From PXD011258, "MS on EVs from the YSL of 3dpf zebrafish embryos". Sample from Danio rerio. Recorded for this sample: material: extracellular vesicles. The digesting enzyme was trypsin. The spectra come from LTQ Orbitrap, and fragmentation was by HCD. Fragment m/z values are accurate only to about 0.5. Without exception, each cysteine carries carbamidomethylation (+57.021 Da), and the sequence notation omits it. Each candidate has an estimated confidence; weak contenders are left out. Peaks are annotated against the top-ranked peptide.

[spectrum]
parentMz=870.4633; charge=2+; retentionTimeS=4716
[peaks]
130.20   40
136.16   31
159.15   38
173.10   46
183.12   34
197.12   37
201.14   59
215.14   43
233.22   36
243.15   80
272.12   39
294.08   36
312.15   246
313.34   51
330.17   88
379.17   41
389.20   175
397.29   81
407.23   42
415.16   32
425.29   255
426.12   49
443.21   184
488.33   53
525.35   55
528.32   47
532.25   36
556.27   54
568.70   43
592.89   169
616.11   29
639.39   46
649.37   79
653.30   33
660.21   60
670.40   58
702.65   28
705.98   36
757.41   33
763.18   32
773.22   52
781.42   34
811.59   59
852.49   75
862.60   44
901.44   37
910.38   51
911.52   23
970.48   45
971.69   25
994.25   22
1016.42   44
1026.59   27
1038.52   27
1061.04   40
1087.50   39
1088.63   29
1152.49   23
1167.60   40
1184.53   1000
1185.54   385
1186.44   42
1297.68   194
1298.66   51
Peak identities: 532.25 (y4), 660.21 (y5), 773.22 (y6), 901.44 (y7), 1016.42 (y8), 1087.50 (y9), 1184.53 (y10), 592.89 (y10++), 1297.68 (y11), 649.37 (y11++), 705.98 (y12++), 243.15 (b2), 330.17 (b3), 443.21 (b4), 556.27 (b5), 653.30 (b6), 1167.60 (y10-NH3), 312.15 (b3-H2O), 425.29 (b4-H2O), 215.14 (a2), 415.16 (a4), 528.32 (a5), 426.12 (b4-H2O isotope), 1088.63 (y9 isotope), 1185.54 (y10 isotope), 1298.66 (y11 isotope)
Best hit: ELSIIPADQLQQEQK (confidence 0.99)
Mods: none | Formula: C75H126N20O27 | Calculated monoisotopic mass: 1738.9101 Da | Precursor error: +1.1 ppm | Bonds covered: 10 of 14 | Measured neutral mass: 1738.912 Da